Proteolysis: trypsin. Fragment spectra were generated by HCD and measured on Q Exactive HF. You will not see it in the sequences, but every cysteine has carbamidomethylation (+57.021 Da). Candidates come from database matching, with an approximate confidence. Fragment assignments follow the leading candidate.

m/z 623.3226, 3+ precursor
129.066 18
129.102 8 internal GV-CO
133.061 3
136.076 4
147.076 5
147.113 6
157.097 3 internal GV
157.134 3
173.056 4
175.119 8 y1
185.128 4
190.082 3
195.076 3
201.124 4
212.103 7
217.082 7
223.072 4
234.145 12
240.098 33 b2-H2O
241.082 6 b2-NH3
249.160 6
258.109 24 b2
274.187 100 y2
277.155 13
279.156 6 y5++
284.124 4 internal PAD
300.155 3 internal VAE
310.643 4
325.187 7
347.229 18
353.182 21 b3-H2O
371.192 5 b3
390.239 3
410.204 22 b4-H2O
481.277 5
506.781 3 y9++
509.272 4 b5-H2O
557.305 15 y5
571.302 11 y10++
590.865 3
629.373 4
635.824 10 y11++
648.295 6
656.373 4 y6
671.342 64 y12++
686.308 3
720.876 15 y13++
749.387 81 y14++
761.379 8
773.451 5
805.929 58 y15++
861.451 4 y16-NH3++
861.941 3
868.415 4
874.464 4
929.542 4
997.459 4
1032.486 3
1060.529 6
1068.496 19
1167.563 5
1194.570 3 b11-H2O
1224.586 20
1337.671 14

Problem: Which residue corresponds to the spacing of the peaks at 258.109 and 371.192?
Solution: A gap of 113.083 fits leucine or isoleucine (L/I), residue mass 113.084.

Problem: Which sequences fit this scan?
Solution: EQLGVAEERAEVPADVR
How sure: very high

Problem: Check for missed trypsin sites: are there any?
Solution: 1 missed: after R9.

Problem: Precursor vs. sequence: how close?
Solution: Since the calculated m/z is 623.3218, the error works out to +1.3 ppm.

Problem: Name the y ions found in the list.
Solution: y1, y2, y5, y6, y9, y10, y11, y12, y13, y14 and y15.

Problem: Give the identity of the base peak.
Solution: m/z 274.187 is assigned as y2, that is, the last 2 residues (VR), charge 1+.